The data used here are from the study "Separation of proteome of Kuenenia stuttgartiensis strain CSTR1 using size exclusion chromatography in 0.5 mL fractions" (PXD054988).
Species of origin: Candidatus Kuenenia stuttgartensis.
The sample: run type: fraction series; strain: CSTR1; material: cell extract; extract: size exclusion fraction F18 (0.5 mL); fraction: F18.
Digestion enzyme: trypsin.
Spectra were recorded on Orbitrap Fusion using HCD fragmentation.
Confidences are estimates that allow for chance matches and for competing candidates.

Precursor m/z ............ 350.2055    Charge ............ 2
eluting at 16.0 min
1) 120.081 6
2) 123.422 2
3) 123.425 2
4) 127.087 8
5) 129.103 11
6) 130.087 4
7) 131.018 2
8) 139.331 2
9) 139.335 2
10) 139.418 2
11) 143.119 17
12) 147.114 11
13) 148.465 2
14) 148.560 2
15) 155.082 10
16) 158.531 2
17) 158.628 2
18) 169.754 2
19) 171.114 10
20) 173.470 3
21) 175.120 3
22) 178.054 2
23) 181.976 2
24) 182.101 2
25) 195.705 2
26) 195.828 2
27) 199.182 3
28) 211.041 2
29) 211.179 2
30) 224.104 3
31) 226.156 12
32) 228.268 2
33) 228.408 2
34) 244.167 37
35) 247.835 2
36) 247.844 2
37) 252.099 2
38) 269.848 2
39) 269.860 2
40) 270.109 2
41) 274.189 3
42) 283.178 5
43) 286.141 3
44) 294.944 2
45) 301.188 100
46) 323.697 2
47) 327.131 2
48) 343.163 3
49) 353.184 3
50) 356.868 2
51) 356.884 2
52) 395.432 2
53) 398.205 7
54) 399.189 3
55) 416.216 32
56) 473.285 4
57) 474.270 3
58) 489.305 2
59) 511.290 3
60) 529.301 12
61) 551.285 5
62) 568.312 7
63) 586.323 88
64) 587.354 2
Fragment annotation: 147.114 is y1+, 244.167 is y2+, 301.188 is y3+, 416.216 is y4+, 529.301 is y5+, 586.323 is y6+, 171.114 is b2+, 129.103 is y1-H2O+, 130.087 is y1-NH3+, 226.156 is y2-H2O+, 283.178 is y3-H2O+, 398.205 is y4-H2O+, 399.189 is y4-NH3+, 511.290 is y5-H2O+, 568.312 is y6-H2O+, 143.119 is a2+, 127.087 is int GP-CO, 155.082 is int GP, 270.109 is int DGP, 286.141 is int GID, 343.163 is int GIDG
Possible sequences:
1. LGIDGPK (prob. 0.99)
Modifications: none
Precursor error: +0.2 ppm
Share of listed intensity explained: 81%
Source protein: Putative UDP-N-acetylglucosamine pyrophosphorylase (uap1, Q1PVM4)
Measured neutral mass: 698.396 Da
Order not fixed by the main ion series: none